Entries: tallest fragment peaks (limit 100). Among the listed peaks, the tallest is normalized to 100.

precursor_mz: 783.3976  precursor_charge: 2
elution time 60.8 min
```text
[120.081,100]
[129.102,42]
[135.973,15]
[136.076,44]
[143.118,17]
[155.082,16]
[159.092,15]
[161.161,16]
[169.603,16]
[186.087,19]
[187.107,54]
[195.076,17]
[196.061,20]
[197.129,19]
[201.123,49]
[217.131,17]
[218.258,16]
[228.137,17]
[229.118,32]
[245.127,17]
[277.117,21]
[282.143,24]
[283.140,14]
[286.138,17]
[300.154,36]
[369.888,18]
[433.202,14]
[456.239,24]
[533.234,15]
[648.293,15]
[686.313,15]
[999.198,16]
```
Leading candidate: EVAVGVFENTFSVAP
Confidence: low, 60%
Observed mass: 1564.781 Da
Matched peaks:
187.107,y2
229.118,b2
300.154,b3
456.239,b5
282.143,b3-H2O
201.123,a2
277.117,int. FE
120.081,Imm-F

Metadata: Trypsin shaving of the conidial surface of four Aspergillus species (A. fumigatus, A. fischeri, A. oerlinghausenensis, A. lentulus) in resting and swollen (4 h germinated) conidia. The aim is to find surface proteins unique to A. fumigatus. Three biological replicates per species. Recorded for this sample: material: conidial surface peptides (trypsin shaving); medium: potato dextrose agar. For digestion, trypsin was used. The measurements were made on Q Exactive HF.